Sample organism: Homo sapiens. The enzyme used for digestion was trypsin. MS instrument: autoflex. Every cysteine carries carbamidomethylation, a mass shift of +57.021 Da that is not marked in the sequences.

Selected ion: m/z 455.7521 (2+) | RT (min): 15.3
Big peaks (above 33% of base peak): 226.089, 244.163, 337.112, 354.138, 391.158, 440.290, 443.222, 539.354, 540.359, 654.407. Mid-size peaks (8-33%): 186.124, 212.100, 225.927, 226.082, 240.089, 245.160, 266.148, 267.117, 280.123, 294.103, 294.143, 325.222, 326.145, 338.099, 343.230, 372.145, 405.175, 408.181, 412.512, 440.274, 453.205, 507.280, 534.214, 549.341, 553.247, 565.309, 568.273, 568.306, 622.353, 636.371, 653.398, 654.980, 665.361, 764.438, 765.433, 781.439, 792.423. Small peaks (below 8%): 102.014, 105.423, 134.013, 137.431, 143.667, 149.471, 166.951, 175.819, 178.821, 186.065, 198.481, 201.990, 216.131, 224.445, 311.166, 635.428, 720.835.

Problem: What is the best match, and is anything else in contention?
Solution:
1. EQNVPVPK 98%

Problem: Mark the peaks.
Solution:
440.29,y4
244.16,y2
539.35,y5
354.14,b3-H2O
653.40,y6
325.22,y3-H2O
343.23,y3
568.27,b5
453.21,b4-H2O
636.37,y6-NH3
372.15,b3
764.44,y7-NH3

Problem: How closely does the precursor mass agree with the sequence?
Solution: That is an error of -2.6 ppm, since the calculated m/z is 455.7533.